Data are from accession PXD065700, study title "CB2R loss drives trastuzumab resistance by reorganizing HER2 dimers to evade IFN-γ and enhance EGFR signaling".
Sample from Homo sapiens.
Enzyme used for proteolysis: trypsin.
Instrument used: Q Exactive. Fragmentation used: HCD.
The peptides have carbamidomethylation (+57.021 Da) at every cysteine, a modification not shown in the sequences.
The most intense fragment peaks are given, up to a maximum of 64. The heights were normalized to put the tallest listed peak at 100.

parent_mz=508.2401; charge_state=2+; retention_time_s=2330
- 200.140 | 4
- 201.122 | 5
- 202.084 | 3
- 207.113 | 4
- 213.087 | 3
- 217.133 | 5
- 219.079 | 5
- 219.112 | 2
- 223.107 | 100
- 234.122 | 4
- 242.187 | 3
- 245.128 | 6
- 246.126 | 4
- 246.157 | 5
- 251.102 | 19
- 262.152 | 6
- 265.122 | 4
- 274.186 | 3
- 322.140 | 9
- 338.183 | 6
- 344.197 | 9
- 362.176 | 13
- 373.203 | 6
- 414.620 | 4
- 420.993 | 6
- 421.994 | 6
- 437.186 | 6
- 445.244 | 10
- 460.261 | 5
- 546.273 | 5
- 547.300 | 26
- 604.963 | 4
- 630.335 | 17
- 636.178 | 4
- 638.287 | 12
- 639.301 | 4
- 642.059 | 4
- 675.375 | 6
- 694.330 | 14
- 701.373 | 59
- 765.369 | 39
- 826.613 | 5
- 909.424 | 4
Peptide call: SYAM[+15.9949]SWVR
Certainty: 0.99
Modifications: oxidation on M4; Calculated mass: 1014.4593 Da; Mass error: +6.2 ppm; Bonds covered: 5 of 7; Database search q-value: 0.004; Protein match: Immunoglobulin heavy variable 3-23 (IGHV3-23, P01764); Termini: one end was not made by the enzyme; Residues whose order the peaks leave open: S1-Y2, V7-R8
What each peak is: 274.186 -> y2, 460.261 -> y3, 547.300 -> y4, 694.330 -> y5, 765.369 -> y6, 251.102 -> b2, 322.140 -> b3, 630.335 -> y5-CH4SO, 701.373 -> y6-CH4SO, 223.107 -> a2, 219.079 -> int. AM[+15.9949]